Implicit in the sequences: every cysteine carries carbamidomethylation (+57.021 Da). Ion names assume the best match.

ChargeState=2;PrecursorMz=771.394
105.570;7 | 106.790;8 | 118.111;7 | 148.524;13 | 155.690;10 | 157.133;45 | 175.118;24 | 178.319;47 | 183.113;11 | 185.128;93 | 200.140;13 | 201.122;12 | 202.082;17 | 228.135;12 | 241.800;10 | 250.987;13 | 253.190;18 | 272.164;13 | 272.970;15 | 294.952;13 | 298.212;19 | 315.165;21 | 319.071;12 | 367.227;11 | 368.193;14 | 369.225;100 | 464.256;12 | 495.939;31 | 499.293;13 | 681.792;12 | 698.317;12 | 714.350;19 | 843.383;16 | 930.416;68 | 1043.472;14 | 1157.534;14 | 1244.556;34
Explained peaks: 175.118 (y1 +R), 369.225 (y3 +PP), 714.350 (y6 +SEE), 843.383 (y7 +E), 930.416 (y8 +S), 1157.534 (y10 +NL), 1244.556 (y11 +S), 185.128 (b2 +IA), 298.212 (b3 +I), 499.293 (b5 +SN), 367.227 (b4-H2O), 157.133 (a2), 183.113 (internal IS-H2O), 200.140 (internal NL-CO), 201.122 (internal IS), 202.082 (internal SN), 228.135 (internal NL), 315.165 (internal ISN)
Match: IAISNLSESEEPPR - near certain, 99%
Modifications: none; Elemental formula: C65H108N18O25; Monoisotopic mass: 1540.7733 Da; Backbone bonds with an ion: 9 of 13; Residues the ladder does not order: I1-A2, S9-E11

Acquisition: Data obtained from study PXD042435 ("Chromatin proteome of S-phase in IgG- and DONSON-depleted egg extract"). Source species: Xenopus laevis. Sample conditions: material: egg extract replicating chromatin; fraction: band 05. Digested with trypsin. Source instrument: Orbitrap Fusion Lumos.